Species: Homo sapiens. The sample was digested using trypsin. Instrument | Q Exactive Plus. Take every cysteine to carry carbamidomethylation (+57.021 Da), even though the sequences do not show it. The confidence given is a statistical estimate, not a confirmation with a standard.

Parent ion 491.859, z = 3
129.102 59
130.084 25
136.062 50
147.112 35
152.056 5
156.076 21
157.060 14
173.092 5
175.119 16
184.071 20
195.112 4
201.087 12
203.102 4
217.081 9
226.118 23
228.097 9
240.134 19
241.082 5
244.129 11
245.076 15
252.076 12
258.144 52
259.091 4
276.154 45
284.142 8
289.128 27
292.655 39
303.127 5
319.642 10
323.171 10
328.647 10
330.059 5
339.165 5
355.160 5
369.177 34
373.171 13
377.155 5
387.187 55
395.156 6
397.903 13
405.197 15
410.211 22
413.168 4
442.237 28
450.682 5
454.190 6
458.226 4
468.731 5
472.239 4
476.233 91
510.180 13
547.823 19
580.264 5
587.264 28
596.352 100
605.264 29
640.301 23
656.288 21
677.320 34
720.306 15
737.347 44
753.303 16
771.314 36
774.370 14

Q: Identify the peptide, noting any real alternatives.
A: DKEVS[Phospho]DDEAEEK
Posterior probability: 0.99

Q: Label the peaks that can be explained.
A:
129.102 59 y1-H2O
130.084 25 y1-NH3
136.062 50 ?
147.112 35 y1
152.056 5 ?
156.076 21 ?
157.060 14 ?
173.092 5 ?
175.119 16 ?
184.071 20 ?
195.112 4 ?
201.087 12 ?
203.102 4 y3^2
217.081 9 ?
226.118 23 b2-H2O
228.097 9 ?
240.134 19 ?
241.082 5 ?
244.129 11 b2
245.076 15 ?
252.076 12 ?
258.144 52 y2-H2O
259.091 4 ?
276.154 45 y2
284.142 8 ?
289.128 27 ?
292.655 39 ?
303.127 5 ?
319.642 10 ?
323.171 10 ?
328.647 10 b6-H3PO4^2
330.059 5 ?
339.165 5 ?
355.160 5 b3-H2O
369.177 34 ?
373.171 13 b3
377.155 5 ?
387.187 55 y3-H2O
395.156 6 ?
397.903 13 ?
405.197 15 y3
410.211 22 ?
413.168 4 ?
442.237 28 ?
450.682 5 b8-H3PO4^2
454.190 6 ?
458.226 4 y4-H2O
468.731 5 ?
472.239 4 b4
476.233 91 y4
510.180 13 ?
547.823 19 ?
580.264 5 ?
587.264 28 y5-H2O
596.352 100 ?
605.264 29 ?
640.301 23 ?
656.288 21 b6-H3PO4
677.320 34 ?
720.306 15 y6
737.347 44 ?
753.303 16 ?
771.314 36 b7-H3PO4
774.370 14 ?

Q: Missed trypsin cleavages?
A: The missed-cleavage count is 1, with no cut after K2.

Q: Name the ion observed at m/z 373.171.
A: It is b3 at m/z 373.171: the first 3 residues (DKE), charge 1+.